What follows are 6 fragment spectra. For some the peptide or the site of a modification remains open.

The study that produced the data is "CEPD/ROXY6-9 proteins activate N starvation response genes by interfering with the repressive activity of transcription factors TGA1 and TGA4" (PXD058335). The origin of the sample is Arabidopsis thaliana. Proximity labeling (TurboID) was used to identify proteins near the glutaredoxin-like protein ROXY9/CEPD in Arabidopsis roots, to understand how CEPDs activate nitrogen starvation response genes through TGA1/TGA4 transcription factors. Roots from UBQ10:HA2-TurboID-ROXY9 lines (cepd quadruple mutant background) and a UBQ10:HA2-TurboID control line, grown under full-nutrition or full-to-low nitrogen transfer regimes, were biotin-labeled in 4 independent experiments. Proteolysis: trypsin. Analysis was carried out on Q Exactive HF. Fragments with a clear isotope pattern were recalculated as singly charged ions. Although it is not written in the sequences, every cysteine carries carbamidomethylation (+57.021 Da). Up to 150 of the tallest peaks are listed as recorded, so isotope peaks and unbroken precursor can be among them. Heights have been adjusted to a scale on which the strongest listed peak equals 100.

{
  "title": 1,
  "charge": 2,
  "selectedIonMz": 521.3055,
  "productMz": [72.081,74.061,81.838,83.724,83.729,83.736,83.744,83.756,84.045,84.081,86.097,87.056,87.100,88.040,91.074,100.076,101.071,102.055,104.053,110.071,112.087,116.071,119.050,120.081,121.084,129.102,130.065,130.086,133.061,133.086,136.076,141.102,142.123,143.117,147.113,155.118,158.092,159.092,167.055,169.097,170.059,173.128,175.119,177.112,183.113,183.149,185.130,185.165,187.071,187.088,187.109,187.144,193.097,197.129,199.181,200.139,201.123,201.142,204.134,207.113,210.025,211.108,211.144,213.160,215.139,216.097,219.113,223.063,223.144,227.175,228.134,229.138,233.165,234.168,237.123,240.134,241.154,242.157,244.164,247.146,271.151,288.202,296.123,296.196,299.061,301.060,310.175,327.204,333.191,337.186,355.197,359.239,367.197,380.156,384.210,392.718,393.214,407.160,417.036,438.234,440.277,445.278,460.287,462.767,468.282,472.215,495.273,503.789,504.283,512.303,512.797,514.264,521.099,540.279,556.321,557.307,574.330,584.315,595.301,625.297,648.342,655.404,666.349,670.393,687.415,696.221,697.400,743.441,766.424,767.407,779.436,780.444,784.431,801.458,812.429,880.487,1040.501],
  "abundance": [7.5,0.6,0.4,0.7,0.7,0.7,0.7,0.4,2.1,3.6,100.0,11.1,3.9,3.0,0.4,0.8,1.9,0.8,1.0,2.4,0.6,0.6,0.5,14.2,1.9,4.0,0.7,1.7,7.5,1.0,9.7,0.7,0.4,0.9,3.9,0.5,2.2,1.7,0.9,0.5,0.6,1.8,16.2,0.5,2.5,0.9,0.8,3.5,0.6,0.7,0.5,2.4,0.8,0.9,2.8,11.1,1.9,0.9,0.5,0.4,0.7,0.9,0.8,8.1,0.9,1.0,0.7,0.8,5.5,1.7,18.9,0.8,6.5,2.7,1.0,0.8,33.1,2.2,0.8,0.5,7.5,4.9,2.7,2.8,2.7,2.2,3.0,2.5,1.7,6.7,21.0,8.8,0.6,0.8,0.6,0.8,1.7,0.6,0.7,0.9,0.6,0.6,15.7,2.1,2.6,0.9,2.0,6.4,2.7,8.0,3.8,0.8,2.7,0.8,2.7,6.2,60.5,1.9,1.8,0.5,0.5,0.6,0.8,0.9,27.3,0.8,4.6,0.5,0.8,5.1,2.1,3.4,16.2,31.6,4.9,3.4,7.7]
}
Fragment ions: 175.12: y(1)+; 288.20: y(2)+; 359.24: y(3)+; 460.29: y(4)+; 574.33: y(5)+; 687.42: y(6)+; 801.46: y(7)+; 241.15: b(2)+; 355.20: b(3)+; 468.28: b(4)+; 158.09: y(1)-NH3+; 556.32: y(5)-H2O+; 557.31: y(5)-NH3+; 670.39: y(6)-NH3+; 784.43: y(7)-NH3+; 392.72: y(7)-NH3++; 223.14: b(2)-H2O+; 337.19: b(3)-H2O+; 666.35: b(6)-NH3+; 100.08: a(1)+; 213.16: a(2)+; 327.20: a(3)+; 512.30: parent-H2O++; 512.80: parent-NH3++; 185.13: int AL; 200.14: int LN-CO; 216.10: int NT; 228.13: int LN; 72.08: imm(V); 74.06: imm(T); 86.10: imm(L/I); 87.06: imm(N); 112.09: imm(R-NH3); 87.10: imm(L/I) iso1; 201.14: int LN-CO iso1; 229.14: int LN iso1; 242.16: b(2)+ iso1
Assignment: (fo)-VLNINTALR
Est. probability: 0.85
Formula: C45H80N14O14 | Calculated monoisotopic mass: 1040.5978 Da | Bond coverage: 7 of 8 | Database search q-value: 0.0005 | Residues whose order the peaks leave open: V1-L2

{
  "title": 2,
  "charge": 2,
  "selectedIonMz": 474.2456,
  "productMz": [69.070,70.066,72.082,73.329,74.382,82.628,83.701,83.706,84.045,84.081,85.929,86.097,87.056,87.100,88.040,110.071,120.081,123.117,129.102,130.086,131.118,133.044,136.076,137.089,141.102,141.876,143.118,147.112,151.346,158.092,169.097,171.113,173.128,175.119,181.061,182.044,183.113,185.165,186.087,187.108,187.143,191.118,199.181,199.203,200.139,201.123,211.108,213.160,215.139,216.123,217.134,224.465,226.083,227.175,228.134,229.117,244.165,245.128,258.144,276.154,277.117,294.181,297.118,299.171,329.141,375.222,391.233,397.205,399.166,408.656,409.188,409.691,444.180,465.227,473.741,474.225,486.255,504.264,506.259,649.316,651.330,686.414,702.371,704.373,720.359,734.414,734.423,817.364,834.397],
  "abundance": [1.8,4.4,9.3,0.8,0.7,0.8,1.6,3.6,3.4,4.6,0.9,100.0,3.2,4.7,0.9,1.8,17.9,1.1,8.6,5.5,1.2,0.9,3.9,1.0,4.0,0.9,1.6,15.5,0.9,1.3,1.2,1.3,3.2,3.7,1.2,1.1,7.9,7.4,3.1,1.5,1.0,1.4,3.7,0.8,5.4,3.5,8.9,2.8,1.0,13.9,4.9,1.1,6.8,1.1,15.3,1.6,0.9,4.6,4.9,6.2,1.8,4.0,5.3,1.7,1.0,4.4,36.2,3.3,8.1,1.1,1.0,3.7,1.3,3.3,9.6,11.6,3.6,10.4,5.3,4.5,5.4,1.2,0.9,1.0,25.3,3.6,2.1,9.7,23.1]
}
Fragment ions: 147.11: y(1)+; 294.18: y(2)+; 391.23: y(3)+; 506.26: y(4)+; 649.32: y(5)+; 720.36: y(6)+; 834.40: y(7)+; 228.13: b(2)+; 299.17: b(3)+; 129.10: y(1)-H2O+; 130.09: y(1)-NH3+; 817.36: y(7)-NH3+; 409.19: y(7)-NH3++; 211.11: b(2)-NH3+; 200.14: a(2)+; 158.09: int NA-CO; 186.09: int NA; 217.13: int PF-CO; 245.13: int PF; 70.07: imm(P); 84.08: imm(K-NH3); 86.10: imm(L/I); 87.06: imm(N); 88.04: imm(D); 120.08: imm(F); 87.10: imm(L/I) iso1
Assignment: INAE(me)DPFK
Est. probability: 0.90
Formula: C43H66N10O14 | Calculated monoisotopic mass: 946.4760 Da | Bond coverage: 7 of 7 | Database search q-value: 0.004 | Residues whose order the peaks leave open: none

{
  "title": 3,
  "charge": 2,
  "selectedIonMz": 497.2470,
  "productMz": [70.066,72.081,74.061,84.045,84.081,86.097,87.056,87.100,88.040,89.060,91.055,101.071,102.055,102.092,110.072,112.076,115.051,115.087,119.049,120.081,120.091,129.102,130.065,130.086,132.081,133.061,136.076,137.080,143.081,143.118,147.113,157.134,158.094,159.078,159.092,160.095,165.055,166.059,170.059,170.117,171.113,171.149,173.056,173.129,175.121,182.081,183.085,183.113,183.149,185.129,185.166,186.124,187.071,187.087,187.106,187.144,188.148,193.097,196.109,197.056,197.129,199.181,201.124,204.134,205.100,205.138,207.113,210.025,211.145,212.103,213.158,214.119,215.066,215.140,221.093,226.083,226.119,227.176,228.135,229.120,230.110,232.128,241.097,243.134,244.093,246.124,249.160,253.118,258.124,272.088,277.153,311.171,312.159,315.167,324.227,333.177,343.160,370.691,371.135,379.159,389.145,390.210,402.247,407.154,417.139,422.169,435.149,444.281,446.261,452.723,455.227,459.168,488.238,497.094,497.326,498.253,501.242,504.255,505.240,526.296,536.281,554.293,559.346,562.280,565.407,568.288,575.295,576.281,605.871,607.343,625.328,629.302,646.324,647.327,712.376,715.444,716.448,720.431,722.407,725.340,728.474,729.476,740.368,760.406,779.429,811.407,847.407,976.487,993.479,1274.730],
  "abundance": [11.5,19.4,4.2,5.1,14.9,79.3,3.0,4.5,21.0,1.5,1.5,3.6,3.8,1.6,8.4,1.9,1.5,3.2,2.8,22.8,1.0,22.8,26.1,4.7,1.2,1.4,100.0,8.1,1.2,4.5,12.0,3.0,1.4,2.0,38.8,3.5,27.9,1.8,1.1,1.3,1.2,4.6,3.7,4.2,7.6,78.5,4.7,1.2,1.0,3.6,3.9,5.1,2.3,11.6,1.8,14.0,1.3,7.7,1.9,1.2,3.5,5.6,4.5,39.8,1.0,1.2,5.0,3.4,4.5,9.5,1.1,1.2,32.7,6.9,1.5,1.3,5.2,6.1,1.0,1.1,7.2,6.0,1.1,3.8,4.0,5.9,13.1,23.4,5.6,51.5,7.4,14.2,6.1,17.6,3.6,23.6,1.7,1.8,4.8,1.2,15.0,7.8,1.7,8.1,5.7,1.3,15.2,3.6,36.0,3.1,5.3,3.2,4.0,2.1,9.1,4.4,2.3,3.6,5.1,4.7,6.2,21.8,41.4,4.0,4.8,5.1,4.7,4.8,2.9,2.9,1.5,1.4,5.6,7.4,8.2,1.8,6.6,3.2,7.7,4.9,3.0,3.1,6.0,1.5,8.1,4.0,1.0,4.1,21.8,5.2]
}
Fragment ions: 147.11: y(1)+; 204.13: y(2)+; 333.18: y(3)+; 446.26: y(4)+; 559.35: y(5)+; 722.41: y(6)+; 779.43: y(7)+; 215.07: b(2)+; 272.09: b(3)+; 435.15: b(4)+; 129.10: y(1)-H2O+; 130.09: y(1)-NH3+; 186.12: y(2)-H2O+; 187.11: y(2)-NH3+; 315.17: y(3)-H2O+; 197.06: b(2)-H2O+; 417.14: b(4)-H2O+; 187.07: a(2)+; 244.09: a(3)+; 407.15: a(4)+; 488.24: parent-H2O++; 84.05: imm(E-H2O); 84.08: imm(K-NH3); 86.10: imm(L/I); 88.04: imm(D); 102.06: imm(E); 136.08: imm(Y); 87.10: imm(L/I) iso1; 137.08: imm(Y) iso1; 205.14: y(2)+ iso1
Assignment: (fo)-ADGYILEGK
Est. probability: 0.90
Formula: C44H68N10O16 | Calculated monoisotopic mass: 992.4815 Da | Bond coverage: 7 of 8 | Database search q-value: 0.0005 | Residues whose order the peaks leave open: A1-D2

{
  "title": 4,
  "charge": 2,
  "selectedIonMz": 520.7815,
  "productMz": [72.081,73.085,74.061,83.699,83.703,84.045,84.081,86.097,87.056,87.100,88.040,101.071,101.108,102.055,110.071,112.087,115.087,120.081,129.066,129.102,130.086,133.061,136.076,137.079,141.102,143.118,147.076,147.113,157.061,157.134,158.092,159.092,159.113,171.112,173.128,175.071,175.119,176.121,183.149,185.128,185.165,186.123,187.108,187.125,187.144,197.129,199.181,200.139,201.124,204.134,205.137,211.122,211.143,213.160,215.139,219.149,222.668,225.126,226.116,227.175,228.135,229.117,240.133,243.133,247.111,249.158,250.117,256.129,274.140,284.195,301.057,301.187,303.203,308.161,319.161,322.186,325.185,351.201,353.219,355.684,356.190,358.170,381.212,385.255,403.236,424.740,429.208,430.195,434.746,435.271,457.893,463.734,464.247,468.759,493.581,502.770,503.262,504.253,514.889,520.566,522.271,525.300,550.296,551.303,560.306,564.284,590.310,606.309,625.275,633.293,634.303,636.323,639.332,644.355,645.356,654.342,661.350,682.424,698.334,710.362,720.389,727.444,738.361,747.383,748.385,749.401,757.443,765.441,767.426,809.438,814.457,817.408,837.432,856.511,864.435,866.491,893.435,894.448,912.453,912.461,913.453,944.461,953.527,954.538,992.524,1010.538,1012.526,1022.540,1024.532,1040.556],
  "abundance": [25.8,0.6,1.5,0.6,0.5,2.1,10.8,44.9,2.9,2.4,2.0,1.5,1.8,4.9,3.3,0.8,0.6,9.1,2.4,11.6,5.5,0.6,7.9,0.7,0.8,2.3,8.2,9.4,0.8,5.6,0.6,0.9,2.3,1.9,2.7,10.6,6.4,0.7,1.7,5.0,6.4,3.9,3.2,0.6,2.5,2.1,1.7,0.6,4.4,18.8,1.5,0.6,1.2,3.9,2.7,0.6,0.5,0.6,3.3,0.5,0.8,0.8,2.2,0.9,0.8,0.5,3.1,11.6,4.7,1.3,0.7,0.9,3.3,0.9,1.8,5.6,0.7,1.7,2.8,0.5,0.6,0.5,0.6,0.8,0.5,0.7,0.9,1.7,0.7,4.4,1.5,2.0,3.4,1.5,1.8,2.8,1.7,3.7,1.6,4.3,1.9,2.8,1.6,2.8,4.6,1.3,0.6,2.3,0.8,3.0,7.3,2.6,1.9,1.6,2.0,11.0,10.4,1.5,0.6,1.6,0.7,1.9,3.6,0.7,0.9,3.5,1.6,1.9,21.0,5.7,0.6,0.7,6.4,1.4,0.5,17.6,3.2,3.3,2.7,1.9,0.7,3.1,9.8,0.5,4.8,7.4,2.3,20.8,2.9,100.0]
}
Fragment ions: 147.11: y(1)+; 204.13: y(2)+; 303.20: y(3)+; 654.34: y(6)+; 767.43: y(7)+; 866.49: y(8)+; 953.53: y(9)+; 175.07: b(2)+; 274.14: b(3)+; 625.28: b(6)+; 738.36: b(7)+; 837.43: b(8)+; 894.45: b(9)+; 129.10: y(1)-H2O+; 130.09: y(1)-NH3+; 186.12: y(2)-H2O+; 187.11: y(2)-NH3+; 319.16: y(6)-NH3++; 157.06: b(2)-H2O+; 256.13: b(3)-H2O+; 147.08: a(2)+; 809.44: a(8)+; 1040.56: parent+; 72.08: imm(V); 84.08: imm(K-NH3); 86.10: imm(L/I); 101.11: imm(K); 73.09: imm(V) iso1; 87.10: imm(L/I) iso1; 187.13: y(2)-H2O+ iso1; 205.14: y(2)+ iso1; 954.54: y(9)+ iso1
Assignment: SSVLESIVGK and a sodium ion in place of a proton (+21.982 Da), position not fixed by the fragments
Est. probability: 0.90

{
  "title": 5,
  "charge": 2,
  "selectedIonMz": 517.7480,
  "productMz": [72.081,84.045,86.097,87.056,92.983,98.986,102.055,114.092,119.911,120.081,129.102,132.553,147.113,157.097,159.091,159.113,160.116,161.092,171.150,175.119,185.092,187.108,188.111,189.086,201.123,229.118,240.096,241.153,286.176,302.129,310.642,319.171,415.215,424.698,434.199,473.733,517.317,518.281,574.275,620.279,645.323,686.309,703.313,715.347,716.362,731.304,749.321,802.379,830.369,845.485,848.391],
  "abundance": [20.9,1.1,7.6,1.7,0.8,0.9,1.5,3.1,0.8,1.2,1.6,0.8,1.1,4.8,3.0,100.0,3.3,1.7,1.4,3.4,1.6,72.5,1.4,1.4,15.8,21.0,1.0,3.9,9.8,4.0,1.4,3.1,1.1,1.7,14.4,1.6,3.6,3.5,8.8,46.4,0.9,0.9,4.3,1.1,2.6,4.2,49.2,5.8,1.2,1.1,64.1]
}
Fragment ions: 175.12: y(1)+; 319.17: y(3)+; 434.20: y(4)+; 620.28: y(5)+; 310.64: y(5)++; 749.32: y(6)+; 848.39: y(7)+; 424.70: y(7)++; 187.11: b(2)+; 286.18: b(3)+; 415.22: b(4)+; 302.13: y(5)-NH3++; 731.30: y(6)-H2O+; 159.11: a(2)+; 201.12: int VE-CO; 229.12: int VE; 72.08: imm(V); 84.05: imm(E-H2O); 102.06: imm(E); 159.09: imm(W); 160.12: a(2)+ iso1; 188.11: b(2)+ iso1
Assignment: SVVEWS(fo)GSR
Est. probability: 0.85
Next best: SVVEWSGS(fo)R (prob. 0.05)
Same sequence; the site is what is uncertain.
Formula: C44H67N13O16 | Calculated monoisotopic mass: 1033.4829 Da | Bond coverage: 6 of 8 | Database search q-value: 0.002 | Residues whose order the peaks leave open: S1-V2, G7-S8

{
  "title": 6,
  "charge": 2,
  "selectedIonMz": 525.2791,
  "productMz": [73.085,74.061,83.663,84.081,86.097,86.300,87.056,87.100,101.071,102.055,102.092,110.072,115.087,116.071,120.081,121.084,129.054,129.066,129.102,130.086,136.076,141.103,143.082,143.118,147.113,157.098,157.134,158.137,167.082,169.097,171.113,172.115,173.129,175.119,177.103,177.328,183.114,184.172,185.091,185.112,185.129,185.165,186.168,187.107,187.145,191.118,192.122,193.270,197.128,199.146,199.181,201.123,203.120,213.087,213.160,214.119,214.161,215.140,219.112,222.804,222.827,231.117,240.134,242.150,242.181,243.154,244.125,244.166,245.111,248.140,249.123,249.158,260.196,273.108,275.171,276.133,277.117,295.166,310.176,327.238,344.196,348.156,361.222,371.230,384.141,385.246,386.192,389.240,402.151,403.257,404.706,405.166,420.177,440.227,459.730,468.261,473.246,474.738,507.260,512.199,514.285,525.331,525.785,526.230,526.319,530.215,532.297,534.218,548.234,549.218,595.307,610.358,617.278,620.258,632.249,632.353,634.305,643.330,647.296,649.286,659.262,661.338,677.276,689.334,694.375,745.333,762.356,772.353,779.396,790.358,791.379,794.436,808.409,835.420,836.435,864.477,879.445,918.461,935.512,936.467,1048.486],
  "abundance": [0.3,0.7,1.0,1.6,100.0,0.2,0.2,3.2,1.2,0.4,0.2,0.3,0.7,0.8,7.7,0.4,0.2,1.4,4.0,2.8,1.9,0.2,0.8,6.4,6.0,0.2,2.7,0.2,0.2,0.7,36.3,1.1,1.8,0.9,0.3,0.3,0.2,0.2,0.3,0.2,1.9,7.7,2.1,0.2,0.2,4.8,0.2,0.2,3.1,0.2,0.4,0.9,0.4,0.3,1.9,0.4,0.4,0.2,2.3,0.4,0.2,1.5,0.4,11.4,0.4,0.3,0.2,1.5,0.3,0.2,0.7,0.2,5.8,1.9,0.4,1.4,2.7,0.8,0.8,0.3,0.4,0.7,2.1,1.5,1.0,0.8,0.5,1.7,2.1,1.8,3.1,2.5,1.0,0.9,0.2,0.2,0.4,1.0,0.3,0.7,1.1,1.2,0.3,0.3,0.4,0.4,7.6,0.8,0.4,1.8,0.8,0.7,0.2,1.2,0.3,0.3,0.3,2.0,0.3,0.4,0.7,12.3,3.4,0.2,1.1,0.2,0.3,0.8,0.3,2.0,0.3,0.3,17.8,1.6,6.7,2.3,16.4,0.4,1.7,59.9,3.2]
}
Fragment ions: 147.11: y(1)+; 260.20: y(2)+; 389.24: y(3)+; 532.30: y(4)+; 661.34: y(5)+; 808.41: y(6)+; 404.71: y(6)++; 879.45: y(7)+; 440.23: y(7)++; 936.47: y(8)+; 171.11: b(2)+; 242.15: b(3)+; 790.36: b(7)+; 129.10: y(1)-H2O+; 130.09: y(1)-NH3+; 371.23: y(3)-H2O+; 514.29: y(4)-H2O+; 643.33: y(5)-H2O+; 791.38: y(6)-NH3+; 918.46: y(8)-H2O+; 459.73: y(8)-H2O++; 772.35: b(7)-H2O+; 143.12: a(2)+; 101.07: int GA-CO; 129.07: int GA; 191.12: int AF-CO; 219.11: int AF; 245.11: int EE(me)-CO; 249.12: int FE-CO; 273.11: int EE(me); 276.13: int GAF; 277.12: int FE; 348.16: int AFE; 384.14: int EE(me)E-H2O; 386.19: int E(me)EL; 402.15: int EE(me)E; 420.18: int FEE(me); 549.22: int FEE(me)E; 84.08: imm(K-NH3); 86.10: imm(L/I); 102.06: imm(E); 120.08: imm(F); 87.10: imm(L/I) iso1; 121.08: imm(F) iso1; 172.12: b(2)+ iso1; 192.12: int AF-CO iso1; 243.15: b(3)+ iso1
Assignment: IGAFEE(me)ELK
Est. probability: 0.80
Next best: IGAFEEE(me)LK (prob. 0.10)
Same sequence; the site is what is uncertain.